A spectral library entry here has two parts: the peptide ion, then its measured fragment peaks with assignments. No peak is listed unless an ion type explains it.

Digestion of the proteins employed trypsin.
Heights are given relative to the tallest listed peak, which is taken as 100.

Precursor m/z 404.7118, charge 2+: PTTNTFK
	'84.079' '1' immonium K-NH3
	'130.087' '2' y1-NH3
	'171.112' '6' a2
	'181.096' '2' b2-H2O
	'199.110' '4' b2
	'282.145' '2' b3-H2O
	'294.180' '6' y2
	'395.229' '3' y3
	'395.709' '2' p-H2O²⁺
	'396.181' '1' b4-H2O
	'492.246' '2' y4-NH3
	'497.242' '3' b5-H2O
	'509.267' '4' y4
	'592.306' '3' y5-H2O
	'593.292' '2' y5-NH3
	'610.314' '21' y5
	'644.310' '2' b6-H2O
	'693.348' '3' y6-H2O
	'711.375' '40' y6
	'808.418' '100' p
How sure: near certain, 99%